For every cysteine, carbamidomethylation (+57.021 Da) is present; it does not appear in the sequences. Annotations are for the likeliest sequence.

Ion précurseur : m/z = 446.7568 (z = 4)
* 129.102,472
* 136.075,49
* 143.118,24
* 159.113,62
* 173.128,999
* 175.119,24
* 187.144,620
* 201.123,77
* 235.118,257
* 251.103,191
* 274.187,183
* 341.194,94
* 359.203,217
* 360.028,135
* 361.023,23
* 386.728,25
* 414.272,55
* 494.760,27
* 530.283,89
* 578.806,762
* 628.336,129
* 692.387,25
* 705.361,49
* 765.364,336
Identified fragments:
175.12,y1+ +R
359.20,y6++
494.76,y9++ +GVD
530.28,y10++ +A
578.81,y11++ +P
628.34,y12++ +V
692.39,y13++ +K
187.14,a2+
414.27,internal SVKV
Call: TLSVKVPAGVDTGDRIR
ID confidence: 0.90
Chemical formula: C76H134N24O25; Mass error: +1.6 ppm; Intensity explained: 40%; Bonds covered: 7 of 16; Protein: Chaperone protein DnaJ (dnaJ, Q88DU3); Protein positions: 214-230; Stretches of unproven order: T1-V4, G9-D11, T12-I16

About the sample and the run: Organism: Pseudomonas putida KT2440. Sample details: strain: PaW85 (KT2440 isogenic); material: whole cells; genotype: wild type; medium: M9 glucose + casamino acids; time: mid-log phase. Digestion: trypsin. MS/MS acquired on LTQ Orbitrap XL.